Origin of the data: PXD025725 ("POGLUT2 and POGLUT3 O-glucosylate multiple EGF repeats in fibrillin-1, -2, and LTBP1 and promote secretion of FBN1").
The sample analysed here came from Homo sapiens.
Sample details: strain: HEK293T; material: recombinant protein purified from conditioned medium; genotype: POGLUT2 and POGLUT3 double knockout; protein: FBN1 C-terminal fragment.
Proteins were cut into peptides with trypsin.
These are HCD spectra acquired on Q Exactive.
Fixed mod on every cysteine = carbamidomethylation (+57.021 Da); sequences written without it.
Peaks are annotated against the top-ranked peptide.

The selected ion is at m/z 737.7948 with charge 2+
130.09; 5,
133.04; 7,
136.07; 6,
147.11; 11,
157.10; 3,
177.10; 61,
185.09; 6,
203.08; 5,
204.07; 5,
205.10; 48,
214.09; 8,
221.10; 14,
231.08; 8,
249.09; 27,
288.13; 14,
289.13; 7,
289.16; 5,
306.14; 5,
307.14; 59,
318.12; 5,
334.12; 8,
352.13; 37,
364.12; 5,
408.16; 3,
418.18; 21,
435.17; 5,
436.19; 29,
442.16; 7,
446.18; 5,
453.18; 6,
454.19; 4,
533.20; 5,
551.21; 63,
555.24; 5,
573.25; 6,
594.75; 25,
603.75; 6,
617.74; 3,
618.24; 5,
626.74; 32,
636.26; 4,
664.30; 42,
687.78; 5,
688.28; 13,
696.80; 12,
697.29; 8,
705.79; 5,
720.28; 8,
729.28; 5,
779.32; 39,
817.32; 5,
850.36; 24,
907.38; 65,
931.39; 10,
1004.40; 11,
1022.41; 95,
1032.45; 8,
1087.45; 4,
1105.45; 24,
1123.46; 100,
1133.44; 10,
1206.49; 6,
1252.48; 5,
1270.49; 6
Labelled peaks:
147.11	y1 +K
307.14	y2 +C
436.19	y3 +E
551.21	y4 +D
664.30	y5 +I
779.32	y6 +D
850.36	y7 +A
907.38	y8 +G
454.19	y8++
1022.41	y9 +N[Deamidated]
1123.46	y10 +T
1270.49	y11 +M[Oxidation]
205.10	b2 +GF
352.13	b3 +M[Oxidation]
453.18	b4 +T
130.09	y1-NH3
289.13	y2-H2O
418.18	y3-H2O
533.20	y4-H2O
1004.40	y9-H2O
1105.45	y10-H2O
1206.49	y11-CH4SO
1252.48	y11-H2O
626.74	y11-H2O++
288.13	b3-CH4SO
334.12	b3-H2O
435.17	b4-H2O
177.10	a2
705.79	p-CH4SO++
729.28	p-NH3++
221.10	int(M[Oxidation]T-CO)
231.08	int(M[Oxidation]T-H2O)
249.09	int(M[Oxidation]T)
364.12	int(M[Oxidation]TN[Deamidated])
133.04	Imm-C(cam)
Leading candidate: GFM[Oxidation]TN[Deamidated]GADIDECK - 99%
Chemical formula: C59H91N15O25S2
Theoretical neutral mass: 1473.5752 Da
Matched intensity: 82%
Protein: Fibrillin-1 (FBN1, P35555)
Position in protein: 2395-2407
Taxon: Homo sapiens
Order not fixed by the main ion series: G1-F2